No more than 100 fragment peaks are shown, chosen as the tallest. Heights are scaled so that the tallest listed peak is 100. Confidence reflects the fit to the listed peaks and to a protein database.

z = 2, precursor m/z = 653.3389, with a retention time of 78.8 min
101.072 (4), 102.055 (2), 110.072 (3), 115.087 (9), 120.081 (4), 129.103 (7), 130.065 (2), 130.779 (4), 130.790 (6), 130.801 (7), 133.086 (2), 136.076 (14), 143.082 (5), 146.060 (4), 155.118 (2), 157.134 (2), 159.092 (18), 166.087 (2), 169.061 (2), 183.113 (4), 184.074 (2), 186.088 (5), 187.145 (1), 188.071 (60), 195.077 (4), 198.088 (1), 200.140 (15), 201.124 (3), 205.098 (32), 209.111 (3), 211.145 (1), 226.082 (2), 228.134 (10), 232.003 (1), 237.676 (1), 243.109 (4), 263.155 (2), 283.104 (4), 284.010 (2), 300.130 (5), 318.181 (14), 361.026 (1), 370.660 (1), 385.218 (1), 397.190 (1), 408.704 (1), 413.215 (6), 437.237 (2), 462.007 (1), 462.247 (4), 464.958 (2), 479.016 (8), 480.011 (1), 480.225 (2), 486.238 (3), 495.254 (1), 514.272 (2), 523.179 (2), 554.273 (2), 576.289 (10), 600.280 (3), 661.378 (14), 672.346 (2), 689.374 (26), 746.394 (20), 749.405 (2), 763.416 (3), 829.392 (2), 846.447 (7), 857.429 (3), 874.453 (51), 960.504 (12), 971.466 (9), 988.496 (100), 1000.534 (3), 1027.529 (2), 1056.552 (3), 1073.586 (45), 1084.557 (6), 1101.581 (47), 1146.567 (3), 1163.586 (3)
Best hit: AAYRNLGQNLW, probability 0.99
PTMs: none
Molecular formula: C59H88N18O16
Matched intensity: 73%
Backbone bonds with an ion: 9 of 10
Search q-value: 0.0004
Organism: Homo sapiens
Measured neutral mass: 1304.663 Da
Peak assignments:
ion	m/z
y(1)	205.098
y(2)	318.181
y(8)	1000.534
y(9)	1163.586
b(2)	143.082
b(4)	462.247
b(5)	576.289
b(6)	689.374
b(7)	746.394
b(8)	874.453
b(9)	988.496
b(10)	1101.581
y(5)-NH3	600.280
y(9)-NH3	1146.567
b(6)-NH3	672.346
b(8)-NH3	857.429
b(9)-NH3	971.466
b(9)-NH3(2+)	486.238
b(10)-NH3	1084.557
a(2)	115.087
a(6)	661.378
a(9)	960.504
a(10)	1073.586
internal GQ	186.088
internal NL-CO	200.140
internal NL	228.134
internal QN	243.109
internal GQN	300.130
internal NLGQ	413.215
imm(Q)	101.072
imm(Y)	136.076
imm(W)	159.092

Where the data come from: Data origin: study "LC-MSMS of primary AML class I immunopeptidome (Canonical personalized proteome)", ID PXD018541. The sample analysed here came from Homo sapiens. Recorded for this sample: material: leukemic blasts; clinical group: acute myeloid leukemia; extract: MHC class I peptides. The peptides were analyzed without enzymatic digestion. The instrument in this experiment was Q Exactive HF.